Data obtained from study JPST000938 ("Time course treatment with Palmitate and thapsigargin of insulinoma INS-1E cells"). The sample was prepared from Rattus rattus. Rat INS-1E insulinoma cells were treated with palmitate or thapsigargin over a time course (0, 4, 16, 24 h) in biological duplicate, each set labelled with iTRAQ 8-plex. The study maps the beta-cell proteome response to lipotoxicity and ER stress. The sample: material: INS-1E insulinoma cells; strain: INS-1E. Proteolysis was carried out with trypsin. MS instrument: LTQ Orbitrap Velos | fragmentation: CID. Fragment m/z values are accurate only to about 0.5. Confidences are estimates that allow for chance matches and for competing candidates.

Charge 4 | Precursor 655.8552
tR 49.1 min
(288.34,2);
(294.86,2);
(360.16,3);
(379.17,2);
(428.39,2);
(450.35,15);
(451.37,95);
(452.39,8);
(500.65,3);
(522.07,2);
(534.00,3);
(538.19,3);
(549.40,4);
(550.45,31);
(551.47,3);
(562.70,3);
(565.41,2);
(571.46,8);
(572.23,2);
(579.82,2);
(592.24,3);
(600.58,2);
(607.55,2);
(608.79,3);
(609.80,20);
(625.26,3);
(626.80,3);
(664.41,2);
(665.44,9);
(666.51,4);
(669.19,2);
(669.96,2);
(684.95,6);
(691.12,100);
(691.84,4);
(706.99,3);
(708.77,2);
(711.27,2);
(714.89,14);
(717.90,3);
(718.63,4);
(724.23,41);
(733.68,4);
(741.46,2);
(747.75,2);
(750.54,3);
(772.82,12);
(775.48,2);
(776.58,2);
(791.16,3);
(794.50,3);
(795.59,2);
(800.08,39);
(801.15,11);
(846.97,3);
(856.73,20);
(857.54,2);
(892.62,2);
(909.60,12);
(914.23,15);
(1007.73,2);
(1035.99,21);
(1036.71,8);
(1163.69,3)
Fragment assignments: 451.37 y1 +K[+304.2054]; 550.45 y2 +V; 665.44 y3 +D; 794.50 y4 +E; 909.60 y5 +D; 750.54 b10++; 800.08 b11++ +V; 856.73 b12++ +I; 914.23 b13++ +D; 609.80 b13+++; 1035.99 b15++ +ED; 691.12 b15+++; 724.23 b16+++ +V; 452.39 y1 13C; 551.47 y2 13C; 666.51 y3 13C; 795.59 y4 13C
Ranked matches:
* [+304.2054]-SLLDEHHISYVIDEDVK[+304.2054] (0.99)
Formula: C103[13C]14H186N28[15N]2O37
Calculated monoisotopic mass: 2619.4006 Da
Precursor error: -3.4 ppm
Backbone bonds with an ion: 7 of 16
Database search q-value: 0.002
Residues the ladder does not order: S1-Y10